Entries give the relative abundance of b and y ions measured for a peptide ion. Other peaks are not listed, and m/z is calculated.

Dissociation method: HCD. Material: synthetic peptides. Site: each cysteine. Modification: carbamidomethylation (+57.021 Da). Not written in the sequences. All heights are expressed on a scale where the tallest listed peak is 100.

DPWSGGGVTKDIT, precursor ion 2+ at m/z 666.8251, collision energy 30
120.066;29 [y1]
213.087;64 [b2]
233.150;10 [y2]
399.166;59 [b3]
476.271;21 [y4]
486.198;40 [b4]
493.241;22 [b10++]
543.220;6 [b5]
550.754;100 [b11++]
560.785;3 [y11++]
577.319;22 [y5]
600.241;4 [b6]
607.296;16 [b12++]
609.312;17 [y12++]
657.263;7 [b7]
676.388;3 [y6]
733.409;8 [y7]
756.331;17 [b8]
790.430;13 [y8]
847.452;52 [y9]
857.379;11 [b9]
934.484;72 [y10]
985.474;15 [b10]
1100.501;52 [b11]
1120.563;22 [y11]
1213.585;9 [b12]

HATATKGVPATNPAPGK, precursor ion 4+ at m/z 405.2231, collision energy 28
147.113;9 [y1]
151.097;2 [y3++]
204.134;16 [y2]
209.103;23 [b2]
235.142;34 [y5++]
301.187;100 [y3]
310.151;5 [b3]
334.180;1 [b7++]
345.858;2 [b11+++]
372.224;17 [y4]
378.206;2 [y8++]
381.188;5 [b4]
383.714;58 [b8++]
432.240;7 [b9++]
467.759;27 [b10++]
469.277;58 [y5]
482.236;6 [b5]
504.777;2 [y11++]
518.283;10 [b11++]
575.304;15 [b12++]
583.320;6 [y6]
610.331;2 [b6]
667.352;4 [b7]
766.421;13 [b8]

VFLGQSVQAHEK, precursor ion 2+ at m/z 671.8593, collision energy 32
147.113;4 [y1]
247.144;89 [b2]
276.155;7 [y2]
360.228;7 [b3]
413.214;24 [y3]
417.250;3 [b4]
463.738;3 [y8++]
484.251;21 [y4]
492.249;13 [y9++]
545.308;8 [b5]
548.791;31 [y10++]
612.310;15 [y5]
622.325;12 [y11++]
711.378;14 [y6]
798.410;47 [y7]
926.469;11 [y8]
983.490;100 [y9]
1096.575;56 [y10]
1243.643;3 [y11]

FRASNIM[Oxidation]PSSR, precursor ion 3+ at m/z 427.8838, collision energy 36
175.119;11 [y1]
223.622;5 [y4++]
262.151;5 [y2]
288.648;1 [b5++]
297.139;1 [y5++]
304.177;4 [b2]
345.190;1 [b6++]
349.183;10 [y3]
375.214;1 [b3]
446.236;100 [y4]
462.246;5 [b4]
576.289;85 [b5]
593.271;5 [y5]
689.373;23 [b6]

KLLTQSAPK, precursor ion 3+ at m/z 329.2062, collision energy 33
122.586;1 [y2++]
147.113;22 [y1]
201.621;1 [y4++]
242.186;14 [b2]
244.166;100 [y2]
315.203;12 [y3]
355.270;17 [b3]
402.235;21 [y4]
456.318;7 [b4]
530.293;1 [y5]
584.377;1 [b5]
631.341;1 [y6]

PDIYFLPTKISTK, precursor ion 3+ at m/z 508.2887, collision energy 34
147.113;14 [y1]
213.087;45 [b2]
248.160;5 [y2]
326.171;39 [b3]
335.193;12 [y3]
387.740;56 [y7++]
444.282;7 [y8++]
448.277;14 [y4]
489.234;31 [b4]
517.816;3 [y9++]
576.372;13 [y5]
599.348;15 [y10++]
636.303;33 [b5]
655.890;5 [y11++]
677.419;20 [y6]
713.403;9 [y12++]
749.387;6 [b6]
774.472;100 [y7]
887.556;11 [y8]
1034.625;8 [y9]
1197.688;4 [y10]

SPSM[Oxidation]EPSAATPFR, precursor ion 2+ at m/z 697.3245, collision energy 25
175.119;3 [y1]
185.092;9 [b2]
272.124;5 [b3]
322.187;1 [y2]
375.201;1 [y7++]
419.159;11 [b4]
419.240;24 [y3]
423.727;3 [y8++]
488.248;1 [y9++]
520.288;11 [y4]
548.202;36 [b5]
561.766;3 [y10++]
591.325;9 [y5]
605.282;13 [y11++]
645.255;1 [b6]
653.808;29 [y12++]
662.362;4 [y6]
732.287;2 [b7]
749.394;5 [y7]
803.324;3 [b8]
846.447;100 [y8]
874.361;5 [b9]
975.409;4 [b10]
975.489;22 [y9]
1122.525;7 [y10]
1209.557;16 [y11]
1219.530;2 [b12]

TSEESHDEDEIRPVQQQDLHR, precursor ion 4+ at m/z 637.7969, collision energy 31
156.593;2 [y2++]
175.119;29 [y1]
189.087;50 [b2]
213.135;7 [y3++]
270.648;4 [y4++]
312.178;14 [y2]
318.130;7 [b3]
334.677;4 [y5++]
398.707;3 [y6++]
425.262;40 [y3]
447.172;5 [b4]
463.928;7 [y11+++]
506.943;4 [y12+++]
540.289;51 [y4]
580.205;4 [b10++]
584.927;10 [b15+++]
668.347;33 [y5]
672.328;34 [y16+++]
695.389;21 [y11++]
701.339;37 [y17+++]
714.797;7 [b12++]
744.353;27 [y18+++]
759.910;16 [y12++]
787.367;89 [y19+++]
796.406;16 [y6]
812.858;25 [b14++]
816.378;100 [y20+++]
876.887;38 [b15++]
881.945;11 [y14++]
939.459;25 [y15++]
940.917;13 [b16++]
1051.504;7 [y17++]

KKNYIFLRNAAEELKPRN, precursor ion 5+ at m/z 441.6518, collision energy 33
129.102;64 [b2++]
133.061;1 [y1]
186.124;1 [b3++]
193.611;4 [y3++]
257.197;2 [b2]
257.658;4 [y4++]
267.655;2 [b4++]
289.162;2 [y2]
314.200;10 [y5++]
324.197;2 [b5++]
355.219;1 [b8+++]
371.240;2 [b3]
378.722;4 [y6++]
386.215;100 [y3]
416.912;1 [b10+++]
433.237;3 [y11+++]
443.243;4 [y7++]
470.932;16 [y12+++]
478.762;2 [y8++]
483.605;1 [b12+++]
514.310;26 [y4]
519.955;88 [y13+++]
534.303;6 [b4]
557.649;7 [y14+++]
571.302;1 [y10++]
589.346;1 [b9++]
612.004;1 [y15+++]
624.864;2 [b10++]
627.394;12 [y5]
647.388;1 [b5]
649.352;2 [y11++]
660.383;4 [b11++]
705.894;3 [y12++]
724.904;4 [b12++]
756.436;6 [y6]
779.428;3 [y13++]
789.425;2 [b13++]
885.479;3 [y7]
956.516;1 [y8]
1027.553;1 [y9]

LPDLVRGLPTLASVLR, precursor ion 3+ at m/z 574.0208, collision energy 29
175.119;3 [y1]
211.144;7 [b2]
273.174;1 [y5++]
288.203;2 [y2]
326.171;5 [b3]
329.716;3 [y6++]
376.227;9 [b7++]
387.271;5 [y3]
428.766;25 [y8++]
432.769;10 [b8++]
439.255;2 [b4]
474.303;25 [y4]
481.295;2 [b9++]
531.819;15 [b10++]
545.341;43 [y5]
588.361;4 [b11++]
591.870;3 [y11++]
623.880;2 [b12++]
641.404;11 [y12++]
658.425;19 [y6]
697.946;19 [y13++]
751.446;12 [b7]
755.459;77 [y14++]
759.472;11 [y7]
803.986;100 [y15++]
856.525;18 [y8]
864.530;17 [b8]
1026.631;1 [y10]
1062.631;8 [b10]
1175.715;1 [b11]

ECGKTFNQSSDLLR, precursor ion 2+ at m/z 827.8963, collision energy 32
175.119;30 [y1]
288.203;8 [y2]
290.081;21 [b2]
347.102;5 [b3]
401.287;41 [y3]
475.197;5 [b4]
516.314;7 [y4]
576.245;14 [b5]
603.346;15 [y5]
654.849;14 [y11++]
683.360;21 [y12++]
690.378;43 [y6]
723.313;8 [b6]
763.375;18 [y13++]
818.437;25 [y7]
837.356;2 [b7]
932.480;55 [y8]
965.415;3 [b8]
1079.548;66 [y9]
1180.596;100 [y10]
1254.505;2 [b11]
1308.691;6 [y11]
1365.712;18 [y12]

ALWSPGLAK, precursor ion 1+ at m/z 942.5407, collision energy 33
147.113;2 [y1]
185.128;4 [b2]
218.150;7 [y2]
331.234;5 [y3]
371.208;8 [b3]
388.255;5 [y4]
458.240;10 [b4]
485.308;100 [y5]
555.293;1 [b5]
572.340;29 [y6]
612.314;5 [b6]
725.398;6 [b7]
758.420;9 [y7]
796.435;4 [b8]
871.504;2 [y8]

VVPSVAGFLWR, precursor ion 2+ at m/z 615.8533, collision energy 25
175.119;1 [y1]
199.144;5 [b2]
296.197;1 [b3]
361.198;1 [y2]
375.208;1 [y6++]
383.229;1 [b4]
424.742;1 [y7++]
468.259;1 [y8++]
474.282;1 [y3]
482.297;1 [b5]
516.785;100 [y9++]
553.334;1 [b6]
566.319;1 [y10++]
610.356;1 [b7]
621.351;1 [y4]
678.372;6 [y5]
749.409;7 [y6]
757.424;1 [b8]
848.478;3 [y7]
870.508;1 [b9]
935.510;3 [y8]
1032.562;13 [y9]

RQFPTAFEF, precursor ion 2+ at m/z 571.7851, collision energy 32
166.086;59 [y1]
285.167;5 [b2]
295.129;5 [y2]
432.235;14 [b3]
442.197;2 [y3]
630.336;17 [b5]
701.373;100 [b6]
848.441;63 [b7]
977.484;47 [b8]